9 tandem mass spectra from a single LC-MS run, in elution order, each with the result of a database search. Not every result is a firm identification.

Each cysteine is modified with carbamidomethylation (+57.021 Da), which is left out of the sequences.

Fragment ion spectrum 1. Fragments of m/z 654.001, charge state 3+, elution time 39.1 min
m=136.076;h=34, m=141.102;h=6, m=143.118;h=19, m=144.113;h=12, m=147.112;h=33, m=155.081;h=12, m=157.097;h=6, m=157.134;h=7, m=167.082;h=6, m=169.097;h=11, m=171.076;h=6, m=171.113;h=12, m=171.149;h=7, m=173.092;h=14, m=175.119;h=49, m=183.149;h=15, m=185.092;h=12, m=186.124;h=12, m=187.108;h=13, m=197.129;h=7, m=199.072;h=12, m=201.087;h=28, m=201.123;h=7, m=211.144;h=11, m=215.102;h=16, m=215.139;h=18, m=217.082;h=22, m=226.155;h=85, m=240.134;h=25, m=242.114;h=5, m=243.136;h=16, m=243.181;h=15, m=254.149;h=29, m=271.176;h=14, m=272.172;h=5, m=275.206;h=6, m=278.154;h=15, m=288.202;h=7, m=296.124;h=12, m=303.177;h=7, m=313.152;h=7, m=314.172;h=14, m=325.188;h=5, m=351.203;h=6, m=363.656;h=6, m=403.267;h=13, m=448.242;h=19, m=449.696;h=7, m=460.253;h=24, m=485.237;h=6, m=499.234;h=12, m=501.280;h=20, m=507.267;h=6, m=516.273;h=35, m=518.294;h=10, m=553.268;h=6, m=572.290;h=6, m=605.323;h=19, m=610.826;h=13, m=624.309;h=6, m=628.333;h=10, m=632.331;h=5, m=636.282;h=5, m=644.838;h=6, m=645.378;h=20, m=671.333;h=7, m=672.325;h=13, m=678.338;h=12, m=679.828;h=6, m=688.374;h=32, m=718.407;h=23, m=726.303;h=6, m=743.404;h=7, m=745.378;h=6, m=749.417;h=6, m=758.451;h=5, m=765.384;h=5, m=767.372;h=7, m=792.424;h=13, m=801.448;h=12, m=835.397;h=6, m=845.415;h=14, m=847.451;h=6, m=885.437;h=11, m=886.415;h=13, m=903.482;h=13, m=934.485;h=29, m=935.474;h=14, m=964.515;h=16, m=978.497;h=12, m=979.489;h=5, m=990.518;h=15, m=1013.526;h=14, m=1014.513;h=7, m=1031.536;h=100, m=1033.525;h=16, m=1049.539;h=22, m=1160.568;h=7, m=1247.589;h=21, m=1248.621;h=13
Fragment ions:
147.112: y1 +K
275.206: y2 +K
403.267: y3 +Q
518.294: y4 +D
605.323: y5 +S
718.407: y6 +L
847.451: y7 +E
934.485: y8 +S
1031.536: y9 +P
516.273: y9^2
1160.568: y10 +E
624.309: y11^2 +S
745.378: y13^2 +LE
845.415: y15^2 +AE
271.176: b2 +K(+43.01)V
678.338: b12^2
1013.526: y9-H2O
1014.513: y9-NH3
507.267: y9-H2O^2
679.828: y12-H2O^2
254.149: b2-NH3
325.188: b3-NH3
144.113: a1
243.181: a2
314.172: int(AEL)
First choice: K(+43.01)VAELESEPSELSDQKK
Probability: 0.60
Competing matches: (+43.01)-KVAELESEPSELSDQKK (prob. 0.30)

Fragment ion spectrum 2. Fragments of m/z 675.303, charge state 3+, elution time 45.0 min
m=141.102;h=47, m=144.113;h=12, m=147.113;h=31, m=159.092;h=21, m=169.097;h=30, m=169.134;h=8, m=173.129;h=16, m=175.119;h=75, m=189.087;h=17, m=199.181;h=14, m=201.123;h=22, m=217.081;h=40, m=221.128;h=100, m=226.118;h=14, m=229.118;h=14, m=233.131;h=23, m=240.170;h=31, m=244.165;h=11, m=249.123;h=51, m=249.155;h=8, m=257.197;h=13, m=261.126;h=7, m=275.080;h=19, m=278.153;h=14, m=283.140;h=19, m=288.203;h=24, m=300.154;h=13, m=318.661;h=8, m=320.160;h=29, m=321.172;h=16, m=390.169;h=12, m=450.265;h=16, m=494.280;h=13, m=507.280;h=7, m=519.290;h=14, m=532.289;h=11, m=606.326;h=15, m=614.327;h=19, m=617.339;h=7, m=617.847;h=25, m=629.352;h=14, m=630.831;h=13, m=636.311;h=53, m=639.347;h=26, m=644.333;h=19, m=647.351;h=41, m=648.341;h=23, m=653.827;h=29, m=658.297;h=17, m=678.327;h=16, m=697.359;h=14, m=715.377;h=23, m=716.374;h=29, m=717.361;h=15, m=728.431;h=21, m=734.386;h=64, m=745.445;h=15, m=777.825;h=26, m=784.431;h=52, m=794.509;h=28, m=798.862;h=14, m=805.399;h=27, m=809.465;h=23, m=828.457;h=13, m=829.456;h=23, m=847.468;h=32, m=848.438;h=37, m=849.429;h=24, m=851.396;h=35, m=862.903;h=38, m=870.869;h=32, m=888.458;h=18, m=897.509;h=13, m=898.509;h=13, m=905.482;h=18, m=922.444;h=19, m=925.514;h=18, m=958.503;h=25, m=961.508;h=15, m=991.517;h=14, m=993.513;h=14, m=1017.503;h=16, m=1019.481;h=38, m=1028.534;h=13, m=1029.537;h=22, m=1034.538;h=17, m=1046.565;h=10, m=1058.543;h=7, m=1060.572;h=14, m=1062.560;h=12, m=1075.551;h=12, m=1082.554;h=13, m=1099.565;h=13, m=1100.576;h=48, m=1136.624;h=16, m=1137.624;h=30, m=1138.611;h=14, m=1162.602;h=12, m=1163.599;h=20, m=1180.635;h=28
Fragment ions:
175.119: y1 +R
636.311: y5
318.661: y5^2
851.396: y8 +GGT
922.444: y9 +A
1019.481: y10 +P
300.154: b3 +IAD
261.126: y4-H2O^2
First choice: IADMEPAM(+15.99)EPAGGTPYSNR as its M+1 isotope
Probability: 0.55
Competing matches: IADM(+15.99)EPAMEPAGGTPYSNR as its M+1 isotope (prob. 0.20); something unlisted (prob. 0.25)

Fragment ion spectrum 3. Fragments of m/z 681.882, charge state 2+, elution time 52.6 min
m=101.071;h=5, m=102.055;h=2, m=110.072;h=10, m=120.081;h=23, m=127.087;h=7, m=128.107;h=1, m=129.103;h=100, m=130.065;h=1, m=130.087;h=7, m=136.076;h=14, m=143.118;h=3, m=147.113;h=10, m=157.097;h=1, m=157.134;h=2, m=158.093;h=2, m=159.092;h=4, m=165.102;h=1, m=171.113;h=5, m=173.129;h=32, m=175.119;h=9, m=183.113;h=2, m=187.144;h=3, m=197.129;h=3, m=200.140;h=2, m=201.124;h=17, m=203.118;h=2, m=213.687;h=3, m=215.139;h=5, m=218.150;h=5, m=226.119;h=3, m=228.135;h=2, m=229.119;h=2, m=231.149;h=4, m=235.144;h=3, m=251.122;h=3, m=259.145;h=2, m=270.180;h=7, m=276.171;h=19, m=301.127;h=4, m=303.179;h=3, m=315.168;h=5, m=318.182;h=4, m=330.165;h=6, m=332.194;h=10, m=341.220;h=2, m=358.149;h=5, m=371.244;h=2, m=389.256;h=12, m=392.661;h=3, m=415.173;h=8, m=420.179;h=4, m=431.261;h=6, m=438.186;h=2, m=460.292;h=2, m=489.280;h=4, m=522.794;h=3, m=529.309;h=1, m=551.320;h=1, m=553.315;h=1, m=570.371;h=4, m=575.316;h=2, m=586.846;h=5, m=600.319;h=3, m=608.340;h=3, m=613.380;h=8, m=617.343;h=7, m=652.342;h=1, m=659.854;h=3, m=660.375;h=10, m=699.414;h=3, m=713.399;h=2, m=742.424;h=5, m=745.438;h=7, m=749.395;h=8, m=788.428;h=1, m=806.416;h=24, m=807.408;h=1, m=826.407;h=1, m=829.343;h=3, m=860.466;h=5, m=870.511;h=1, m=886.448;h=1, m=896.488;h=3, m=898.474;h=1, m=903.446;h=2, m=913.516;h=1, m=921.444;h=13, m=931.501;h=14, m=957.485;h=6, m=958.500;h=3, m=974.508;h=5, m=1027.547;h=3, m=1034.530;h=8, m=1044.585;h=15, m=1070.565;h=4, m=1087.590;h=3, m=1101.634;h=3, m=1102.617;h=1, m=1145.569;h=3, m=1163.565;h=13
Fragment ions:
147.113: y1 +K
218.150: y2 +A
332.194: y3 +N
431.261: y4 +V
617.343: y5 +W
974.508: y8 +ADK(+43.01)
1087.590: y9 +I
276.171: b2 +FK
389.256: b3 +I
460.292: b4 +A
575.316: b5 +D
129.103: y1-H2O
130.087: y1-NH3
200.140: y2-H2O
201.124: y2-NH3
315.168: y3-NH3
600.319: y5-NH3
886.448: y7-NH3
957.485: y8-NH3
1070.565: y9-NH3
259.145: b2-NH3
371.244: b3-H2O
120.081: immonium F
159.092: immonium W
First choice: FKIADK(+43.01)WVNAK
Probability: 0.85
Competing matches: something unlisted (prob. 0.15)

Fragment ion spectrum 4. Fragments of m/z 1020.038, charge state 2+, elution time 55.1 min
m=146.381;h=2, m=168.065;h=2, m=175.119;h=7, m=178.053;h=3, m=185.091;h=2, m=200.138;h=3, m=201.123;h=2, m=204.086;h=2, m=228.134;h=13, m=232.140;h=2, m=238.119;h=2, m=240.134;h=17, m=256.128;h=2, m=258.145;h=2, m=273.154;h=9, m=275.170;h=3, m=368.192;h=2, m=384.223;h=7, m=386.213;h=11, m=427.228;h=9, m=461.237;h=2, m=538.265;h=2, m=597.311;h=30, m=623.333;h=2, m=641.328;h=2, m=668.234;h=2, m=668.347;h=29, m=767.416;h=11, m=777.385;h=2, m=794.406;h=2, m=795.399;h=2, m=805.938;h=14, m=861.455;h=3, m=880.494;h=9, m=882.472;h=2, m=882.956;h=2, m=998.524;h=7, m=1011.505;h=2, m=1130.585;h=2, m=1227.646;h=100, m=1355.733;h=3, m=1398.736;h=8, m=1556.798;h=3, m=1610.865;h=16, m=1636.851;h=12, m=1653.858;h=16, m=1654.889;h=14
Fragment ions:
175.119: y1 +R
232.140: y2 +G
386.213: y4 +PG
597.311: y6 +PN
668.347: y7 +A
767.416: y8 +V
880.494: y9 +L
1130.585: y11 +SY
1227.646: y12 +P
1398.736: y13 +K(+43.01)
1556.798: y15 +SA
258.145: b3 +GTV
641.328: b7
1653.858: b16
882.472: y17-H2O^2
882.956: y17-NH3^2
240.134: b3-H2O
368.192: b4-H2O
794.406: b8-H2O
795.399: b8-NH3
1636.851: b16-NH3
185.091: int(PS)
200.138: int(VQ-CO)
201.123: int(TV)
228.134: int(VQ)
238.119: int(PSA-H2O)
256.128: int(PSA)
427.228: int(PSAK(+43.01))
461.237: int(PSYL)
First choice: GTVQPSAK(+43.01)PSYLVAPNPGGR
Probability: 0.90
Competing matches: none close

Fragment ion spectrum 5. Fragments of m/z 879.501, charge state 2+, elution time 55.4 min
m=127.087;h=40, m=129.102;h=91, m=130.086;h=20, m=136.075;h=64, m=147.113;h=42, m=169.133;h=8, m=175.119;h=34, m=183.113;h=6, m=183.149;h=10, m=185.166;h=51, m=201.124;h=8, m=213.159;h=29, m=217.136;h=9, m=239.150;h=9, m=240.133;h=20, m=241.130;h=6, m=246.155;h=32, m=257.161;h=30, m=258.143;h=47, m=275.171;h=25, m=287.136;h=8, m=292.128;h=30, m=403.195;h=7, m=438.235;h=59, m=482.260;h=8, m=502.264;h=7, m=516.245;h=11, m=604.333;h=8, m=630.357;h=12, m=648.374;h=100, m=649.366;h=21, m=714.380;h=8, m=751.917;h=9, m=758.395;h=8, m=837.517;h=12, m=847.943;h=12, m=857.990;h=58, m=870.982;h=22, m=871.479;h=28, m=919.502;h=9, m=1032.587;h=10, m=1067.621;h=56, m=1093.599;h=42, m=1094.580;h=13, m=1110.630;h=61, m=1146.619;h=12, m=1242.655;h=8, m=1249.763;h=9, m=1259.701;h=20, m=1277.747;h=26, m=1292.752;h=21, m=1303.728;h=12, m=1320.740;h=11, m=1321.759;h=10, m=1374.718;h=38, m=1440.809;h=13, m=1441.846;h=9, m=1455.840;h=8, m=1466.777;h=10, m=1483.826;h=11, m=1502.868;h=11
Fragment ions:
147.113: y1 +K
275.171: y2 +Q
438.235: y3 +Y
648.374: y5 +PI
919.502: y7 +RD
1032.587: y8 +L
1146.619: y9 +N
1259.701: y10 +L
630.357: y10^2
1374.718: y11 +D
213.159: b2 +IV
1110.630: b9
604.333: b10^2 +P
1320.740: b11 +I
1483.826: b12 +Y
129.102: y1-H2O
130.086: y1-NH3
257.161: y2-H2O
258.143: y2-NH3
482.260: b4-NH3
1093.599: b9-NH3
1303.728: b11-NH3
1466.777: b12-NH3
185.166: a2
870.982: precursor-NH3^2
287.136: int(K(+43.01)D)
292.128: int(YQ)
502.264: int(PIYQ)
136.075: immonium Y
871.479: precursor-NH3^2 M+1
First choice: IVK(+43.01)DLNLRDPIYQK
Probability: 0.75
Competing matches: (+43.01)-IVKDLNLRDPIYQK (prob. 0.10)

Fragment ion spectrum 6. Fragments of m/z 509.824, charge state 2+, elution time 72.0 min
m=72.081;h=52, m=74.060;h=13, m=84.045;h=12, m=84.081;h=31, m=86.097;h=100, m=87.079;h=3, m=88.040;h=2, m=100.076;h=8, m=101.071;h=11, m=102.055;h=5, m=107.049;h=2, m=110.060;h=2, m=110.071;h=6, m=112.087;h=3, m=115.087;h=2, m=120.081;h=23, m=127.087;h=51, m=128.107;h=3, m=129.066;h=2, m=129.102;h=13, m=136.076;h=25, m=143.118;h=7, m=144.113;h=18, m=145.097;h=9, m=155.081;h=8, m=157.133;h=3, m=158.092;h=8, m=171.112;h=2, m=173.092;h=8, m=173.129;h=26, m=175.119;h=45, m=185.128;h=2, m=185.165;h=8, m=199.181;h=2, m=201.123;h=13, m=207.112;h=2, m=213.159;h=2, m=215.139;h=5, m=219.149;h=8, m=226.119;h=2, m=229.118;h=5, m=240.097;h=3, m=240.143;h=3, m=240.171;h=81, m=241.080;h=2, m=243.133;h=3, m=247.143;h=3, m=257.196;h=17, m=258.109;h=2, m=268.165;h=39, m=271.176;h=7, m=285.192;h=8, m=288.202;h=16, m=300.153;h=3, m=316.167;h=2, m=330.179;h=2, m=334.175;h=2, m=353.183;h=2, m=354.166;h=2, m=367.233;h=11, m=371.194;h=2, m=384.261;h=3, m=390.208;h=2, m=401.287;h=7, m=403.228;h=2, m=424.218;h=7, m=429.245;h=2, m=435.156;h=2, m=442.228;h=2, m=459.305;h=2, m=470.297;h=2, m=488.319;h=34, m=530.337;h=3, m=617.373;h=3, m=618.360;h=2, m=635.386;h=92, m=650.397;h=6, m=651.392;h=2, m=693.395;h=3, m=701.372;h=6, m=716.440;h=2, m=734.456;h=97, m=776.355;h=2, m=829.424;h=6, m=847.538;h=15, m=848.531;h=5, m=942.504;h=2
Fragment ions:
175.119: y1 +R
288.202: y2 +I
401.287: y3 +I
488.319: y4 +S
635.386: y5 +F
734.456: y6 +V
847.538: y7 +L
285.192: b2 +K(+43.01)L
384.261: b3 +V
618.360: b5 +FS
158.092: y1-NH3
271.176: y2-NH3
617.373: y5-H2O
716.440: y6-H2O
268.165: b2-NH3
367.233: b3-NH3
144.113: a1
257.196: a2
173.129: int(SI-CO)
185.165: int(LV-CO)
201.123: int(SI)
213.159: int(LV)
219.149: int(VF-CO)
247.143: int(VF)
316.167: int(VFS-H2O)
334.175: int(VFS)
72.081: immonium V
86.097: immonium L/I
112.087: immonium R-NH3
120.081: immonium F
First choice: K(+43.01)LVFSIIR
Probability: 0.70
Competing matches: (+43.01)-KLVFSIIR (prob. 0.20)

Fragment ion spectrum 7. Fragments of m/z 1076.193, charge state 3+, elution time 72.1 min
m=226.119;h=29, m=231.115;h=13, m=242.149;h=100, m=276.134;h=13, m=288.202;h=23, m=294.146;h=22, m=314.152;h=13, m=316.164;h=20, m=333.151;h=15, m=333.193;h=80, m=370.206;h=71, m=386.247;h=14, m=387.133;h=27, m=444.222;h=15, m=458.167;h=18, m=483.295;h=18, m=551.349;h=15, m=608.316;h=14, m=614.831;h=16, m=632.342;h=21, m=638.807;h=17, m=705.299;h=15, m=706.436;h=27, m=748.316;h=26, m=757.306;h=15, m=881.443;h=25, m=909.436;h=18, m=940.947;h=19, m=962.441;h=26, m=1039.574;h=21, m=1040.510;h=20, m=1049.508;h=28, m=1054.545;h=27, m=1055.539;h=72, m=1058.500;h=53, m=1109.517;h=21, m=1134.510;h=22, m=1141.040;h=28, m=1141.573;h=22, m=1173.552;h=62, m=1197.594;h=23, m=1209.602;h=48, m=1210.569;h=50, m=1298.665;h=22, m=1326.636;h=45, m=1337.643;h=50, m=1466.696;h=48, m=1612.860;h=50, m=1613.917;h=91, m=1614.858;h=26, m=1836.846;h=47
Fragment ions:
333.193: y2 +WK
632.342: y5 +GIE
1337.643: y10
1466.696: y11 +E
1049.508: y16^2
1173.552: y18^2 +TM(+15.99)
242.149: b2 +LQ
370.206: b3 +Q
483.295: b4 +L
638.807: b10^2
1326.636: b21^2
316.164: y2-NH3
444.222: y3-H2O
1040.510: y16-H2O^2
First choice: LQQLFNHTM(+15.99)FILEQ(+0.98)EEYQREGIEWK
Probability: 0.65
Competing matches: LQQLFNHTM(+15.99)FILEQEEYQ(+0.98)REGIEWK (prob. 0.10); LQQLFNHTM(+15.99)FILEQEEYQREGIEWK as its M+1 isotope (prob. 0.05); something unlisted (prob. 0.20)

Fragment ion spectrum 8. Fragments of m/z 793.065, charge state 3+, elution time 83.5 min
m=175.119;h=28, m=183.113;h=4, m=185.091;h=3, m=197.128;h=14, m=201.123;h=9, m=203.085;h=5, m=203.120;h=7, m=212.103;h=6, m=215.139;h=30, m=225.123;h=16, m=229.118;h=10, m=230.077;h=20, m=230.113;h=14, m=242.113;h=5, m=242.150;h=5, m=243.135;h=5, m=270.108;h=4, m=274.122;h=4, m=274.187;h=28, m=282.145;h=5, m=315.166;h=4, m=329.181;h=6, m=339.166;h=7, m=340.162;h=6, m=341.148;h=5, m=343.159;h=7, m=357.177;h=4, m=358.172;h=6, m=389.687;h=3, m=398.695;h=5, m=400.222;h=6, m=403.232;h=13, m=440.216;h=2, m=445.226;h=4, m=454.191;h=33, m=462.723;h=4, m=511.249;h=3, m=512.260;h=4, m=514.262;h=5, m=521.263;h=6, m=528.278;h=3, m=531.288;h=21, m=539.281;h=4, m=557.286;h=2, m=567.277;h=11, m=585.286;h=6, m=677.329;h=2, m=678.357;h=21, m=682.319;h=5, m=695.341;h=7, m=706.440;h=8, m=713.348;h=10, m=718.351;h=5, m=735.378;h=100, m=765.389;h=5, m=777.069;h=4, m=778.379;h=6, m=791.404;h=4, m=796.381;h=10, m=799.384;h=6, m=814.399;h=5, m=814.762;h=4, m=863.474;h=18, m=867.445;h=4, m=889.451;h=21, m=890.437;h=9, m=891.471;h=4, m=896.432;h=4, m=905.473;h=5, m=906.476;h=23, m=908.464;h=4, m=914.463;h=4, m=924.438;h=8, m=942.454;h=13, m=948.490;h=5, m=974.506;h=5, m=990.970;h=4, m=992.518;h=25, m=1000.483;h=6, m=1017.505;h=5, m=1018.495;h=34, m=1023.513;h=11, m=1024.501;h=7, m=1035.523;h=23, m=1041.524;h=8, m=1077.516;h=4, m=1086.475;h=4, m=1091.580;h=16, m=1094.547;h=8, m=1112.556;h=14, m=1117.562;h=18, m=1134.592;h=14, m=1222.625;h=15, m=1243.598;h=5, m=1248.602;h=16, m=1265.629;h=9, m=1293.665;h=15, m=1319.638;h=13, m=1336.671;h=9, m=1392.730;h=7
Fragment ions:
175.119: y1 +R
274.187: y2 +V
403.232: y3 +E
531.288: y4 +Q
678.357: y5 +F
735.378: y6 +G
906.476: y7 +K(+43.01)
1035.523: y8 +E
1134.592: y9 +V
1265.629: y10 +M
1336.671: y11 +A
243.135: b2 +EL
357.177: b4 +GG
585.286: b6 +DL
713.348: b7 +Q
814.399: b8 +T
942.454: b9 +Q
1041.524: b10 +V
1112.556: b11 +A
1243.598: b12 +M
514.262: y4-NH3
718.351: y6-NH3
889.451: y7-NH3
445.226: y7-NH3^2
1017.505: y8-H2O
1018.495: y8-NH3
1117.562: y9-NH3
1248.602: y10-NH3
1319.638: y11-NH3
225.123: b2-H2O
282.145: b3-H2O
339.166: b4-H2O
454.191: b5-H2O
567.277: b6-H2O
695.341: b7-H2O
796.381: b8-H2O
924.438: b9-H2O
1023.513: b10-H2O
1024.501: b10-NH3
1094.547: b11-H2O
215.139: a2
329.181: a4
914.463: a9
201.123: int(DL-CO)
203.085: int(AM)
212.103: int(QT-H2O)
229.118: int(DL)
230.077: int(GGD)
230.113: int(QT)
242.150: int(LQ)
340.162: int(QTQ-H2O)
343.159: int(LGGD)
358.172: int(QTQ)
400.222: int(VEK(+43.01))
First choice: ELGGDLQTQVAMVEK(+43.01)GFQEVR
Probability: 0.90
Competing matches: none close

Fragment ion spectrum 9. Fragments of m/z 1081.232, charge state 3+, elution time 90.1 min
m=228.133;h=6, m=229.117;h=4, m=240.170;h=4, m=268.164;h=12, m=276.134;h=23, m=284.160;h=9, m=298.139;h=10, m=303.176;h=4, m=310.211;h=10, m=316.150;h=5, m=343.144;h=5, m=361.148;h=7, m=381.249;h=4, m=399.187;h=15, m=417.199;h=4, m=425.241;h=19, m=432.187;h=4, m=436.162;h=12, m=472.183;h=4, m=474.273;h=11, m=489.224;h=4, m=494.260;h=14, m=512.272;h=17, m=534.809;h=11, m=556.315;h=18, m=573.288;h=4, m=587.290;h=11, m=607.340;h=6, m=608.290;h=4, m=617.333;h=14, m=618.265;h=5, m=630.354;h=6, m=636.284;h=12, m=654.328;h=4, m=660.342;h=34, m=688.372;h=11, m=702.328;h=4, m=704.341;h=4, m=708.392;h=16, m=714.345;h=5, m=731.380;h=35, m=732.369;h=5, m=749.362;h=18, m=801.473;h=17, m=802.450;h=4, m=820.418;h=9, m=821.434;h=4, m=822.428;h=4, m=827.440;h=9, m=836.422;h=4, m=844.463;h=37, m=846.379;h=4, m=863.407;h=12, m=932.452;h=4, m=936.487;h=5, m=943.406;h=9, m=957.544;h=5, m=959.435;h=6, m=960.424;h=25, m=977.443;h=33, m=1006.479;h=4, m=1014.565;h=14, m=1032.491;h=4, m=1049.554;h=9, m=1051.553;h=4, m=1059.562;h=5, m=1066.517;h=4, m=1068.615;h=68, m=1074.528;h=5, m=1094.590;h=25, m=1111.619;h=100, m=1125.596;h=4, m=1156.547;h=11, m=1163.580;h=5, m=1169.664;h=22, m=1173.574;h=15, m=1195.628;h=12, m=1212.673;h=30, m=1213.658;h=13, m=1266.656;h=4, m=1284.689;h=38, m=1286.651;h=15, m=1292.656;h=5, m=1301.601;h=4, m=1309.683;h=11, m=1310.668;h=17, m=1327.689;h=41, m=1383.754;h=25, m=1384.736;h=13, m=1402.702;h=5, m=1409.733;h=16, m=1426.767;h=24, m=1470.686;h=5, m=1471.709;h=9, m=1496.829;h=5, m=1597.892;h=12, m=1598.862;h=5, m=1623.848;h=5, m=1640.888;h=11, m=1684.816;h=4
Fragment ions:
303.176: y2 +QR
474.273: y3 +K(+43.01)
660.342: y5 +GE
731.380: y6 +A
844.463: y7 +L
957.544: y8 +I
1014.565: y9 +G
1111.619: y10 +P
556.315: y10^2
1212.673: y11 +T
1327.689: y12 +D
1426.767: y13 +V
1640.888: y15 +TI
276.134: b2 +FQ
436.162: b3 +C
636.284: b5 +SL
749.362: b6 +L
863.407: b7 +N
977.443: b8 +N
1173.574: b10 +PV
1286.651: b11 +L
714.345: y6-NH3
827.440: y7-NH3
1094.590: y10-NH3
1195.628: y11-NH3
1309.683: y12-H2O
1310.668: y12-NH3
1409.733: y13-NH3
1623.848: y15-NH3
618.265: b5-H2O
846.379: b7-NH3
959.435: b8-H2O
960.424: b8-NH3
1156.547: b10-NH3
1470.686: b13-H2O
1471.709: b13-NH3
1684.816: b15-H2O
228.133: int(LN)
229.117: int(LD)
268.164: int(PGI)
298.139: int(LDS-H2O)
310.211: int(PVL)
316.150: int(LDS)
381.249: int(PGIL)
417.199: int(DSIT)
425.241: int(PVLD)
512.272: int(PVLDS)
First choice: FQCSLLNNPVLDSITIVDTPGILAGEK(+43.01)QR
Probability: 0.90
Competing matches: none close

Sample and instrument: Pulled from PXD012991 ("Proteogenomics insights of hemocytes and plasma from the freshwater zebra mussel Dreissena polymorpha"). Species of origin: Dreissena polymorpha. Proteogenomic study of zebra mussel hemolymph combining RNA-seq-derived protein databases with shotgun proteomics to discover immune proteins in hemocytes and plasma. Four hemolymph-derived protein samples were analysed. Proteins run briefly into SDS-PAGE, excised as a single band, trypsin digested; peptides analysed by LC-MS/MS on a Q Exactive HF. The peptides result from digestion with trypsin.